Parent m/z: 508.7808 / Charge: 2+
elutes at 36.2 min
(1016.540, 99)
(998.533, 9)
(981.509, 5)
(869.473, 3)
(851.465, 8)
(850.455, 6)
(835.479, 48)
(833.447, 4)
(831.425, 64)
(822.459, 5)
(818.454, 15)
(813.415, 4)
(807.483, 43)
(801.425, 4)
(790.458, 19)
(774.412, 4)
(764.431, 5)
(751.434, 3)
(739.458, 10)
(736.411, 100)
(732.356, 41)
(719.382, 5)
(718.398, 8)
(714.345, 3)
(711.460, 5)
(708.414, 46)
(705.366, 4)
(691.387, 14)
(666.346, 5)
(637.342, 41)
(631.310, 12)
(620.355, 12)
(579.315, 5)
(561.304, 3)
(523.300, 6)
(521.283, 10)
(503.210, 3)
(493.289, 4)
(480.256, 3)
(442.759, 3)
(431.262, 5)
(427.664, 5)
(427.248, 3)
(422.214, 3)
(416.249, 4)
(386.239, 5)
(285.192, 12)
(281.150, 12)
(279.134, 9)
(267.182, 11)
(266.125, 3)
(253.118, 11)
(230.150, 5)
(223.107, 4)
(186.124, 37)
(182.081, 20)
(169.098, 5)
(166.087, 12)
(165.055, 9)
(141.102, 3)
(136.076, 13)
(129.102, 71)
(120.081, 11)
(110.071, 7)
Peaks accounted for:
- y1 +Y, 182.081
- y2 +V, 281.150
- y7, 801.425
- b4, 386.239
- b5 +H, 523.300
- b6 +N, 637.342
- b7 +V, 736.411
- b8 +V, 835.479
- b7-18, 718.398
- b7-17, 719.382
- b8-17, 818.454
- a7, 708.414
- a8, 807.483
- int(GLHN), 422.214
- imm(H), 110.071
- imm(Y), 136.076
First choice: SKGLHNVVY (98%)
Mods: none
Calculated monoisotopic mass: 1015.5451 Da
Explained intensity: 39%
Bond coverage: 6 of 8
From protein: CCR4-NOT transcription complex subunit 1 (CNOT1, A5YKK6)
Location: 371-379
Species: Homo sapiens
Residues whose order the peaks leave open: S1-K2, G3-L4
Probable second peptide in the scan: GKVTKSYSF (2+, m/z 508.77): y1 166.087, b2 186.124, y2 253.118, b3 285.192, y4 503.210, y5 631.310, y6 732.356, b7 764.431, y7 831.425, b8 851.465

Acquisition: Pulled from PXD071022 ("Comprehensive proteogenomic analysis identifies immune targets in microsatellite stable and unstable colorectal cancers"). Derived from Homo sapiens. Experimental condition: material: primary tumor tissue (colon); clinical group: colorectal adenocarcinoma; extract: HLA class I peptides (W6/32 immunoprecipitation). Proteolytic digestion was not part of the sample preparation. Acquisition was done on Orbitrap Ascend.